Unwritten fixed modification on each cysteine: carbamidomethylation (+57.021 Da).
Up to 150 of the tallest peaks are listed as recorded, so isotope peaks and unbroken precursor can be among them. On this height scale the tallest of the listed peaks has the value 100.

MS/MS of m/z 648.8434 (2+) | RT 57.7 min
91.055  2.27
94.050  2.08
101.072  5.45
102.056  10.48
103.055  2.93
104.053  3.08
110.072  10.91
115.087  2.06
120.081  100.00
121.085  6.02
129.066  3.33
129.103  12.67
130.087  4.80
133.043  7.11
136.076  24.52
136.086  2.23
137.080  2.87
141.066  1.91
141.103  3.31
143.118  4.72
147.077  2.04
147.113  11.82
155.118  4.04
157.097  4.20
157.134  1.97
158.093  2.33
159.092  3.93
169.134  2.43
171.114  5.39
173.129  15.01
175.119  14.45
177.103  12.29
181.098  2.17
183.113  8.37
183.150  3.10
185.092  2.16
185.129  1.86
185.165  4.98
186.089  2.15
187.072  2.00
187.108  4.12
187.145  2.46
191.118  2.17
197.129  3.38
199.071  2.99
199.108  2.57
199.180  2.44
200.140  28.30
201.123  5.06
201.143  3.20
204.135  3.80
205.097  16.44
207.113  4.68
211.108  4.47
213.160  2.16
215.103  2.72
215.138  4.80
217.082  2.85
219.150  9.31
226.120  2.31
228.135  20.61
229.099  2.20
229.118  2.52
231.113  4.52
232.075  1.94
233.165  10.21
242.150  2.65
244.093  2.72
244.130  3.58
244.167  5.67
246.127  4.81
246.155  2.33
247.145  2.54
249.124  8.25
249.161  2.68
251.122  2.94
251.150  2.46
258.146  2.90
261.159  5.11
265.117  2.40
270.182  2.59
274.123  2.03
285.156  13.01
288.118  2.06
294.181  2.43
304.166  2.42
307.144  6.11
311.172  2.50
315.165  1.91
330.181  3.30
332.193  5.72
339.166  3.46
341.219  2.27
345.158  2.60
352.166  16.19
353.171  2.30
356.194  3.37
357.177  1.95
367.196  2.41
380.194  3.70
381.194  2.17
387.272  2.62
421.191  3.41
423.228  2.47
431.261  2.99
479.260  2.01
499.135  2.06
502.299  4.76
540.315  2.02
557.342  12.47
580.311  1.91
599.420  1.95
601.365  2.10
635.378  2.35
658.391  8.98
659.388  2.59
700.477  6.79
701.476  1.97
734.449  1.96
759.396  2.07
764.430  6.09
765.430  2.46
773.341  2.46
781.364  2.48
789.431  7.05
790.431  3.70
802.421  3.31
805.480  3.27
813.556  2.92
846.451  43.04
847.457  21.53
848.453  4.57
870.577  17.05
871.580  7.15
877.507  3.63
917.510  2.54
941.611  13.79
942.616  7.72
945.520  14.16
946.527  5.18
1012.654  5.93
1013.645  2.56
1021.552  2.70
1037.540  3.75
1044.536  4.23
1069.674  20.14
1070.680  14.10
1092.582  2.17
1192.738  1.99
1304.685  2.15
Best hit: GFFVGMTPTLAR
Confidence: confident
Calculated monoisotopic mass: 1295.6696 Da
Matched intensity: 33%
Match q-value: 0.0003
Observed mass: 1295.672 Da
Fragment ions: 104.05 = imm M, 120.08 = imm F, 121.09 = imm F 13C, 158.09 = y1-17, 175.12 = y1, 177.10 = a2, 205.10 = b2, 246.16 = y2, 304.17 = int(FVG), 352.17 = b3, 353.17 = b3 13C, 540.32 = y5-17, 557.34 = y5, 658.39 = y6, 789.43 = y7, 790.43 = y7 13C, 846.45 = y8, 847.46 = y8 13C, 848.45 = y8 13C2, 945.52 = y9, 946.53 = y9 13C, 1092.58 = y10

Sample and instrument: The peptides result from digestion with trypsin. Fragmentation mode: HCD.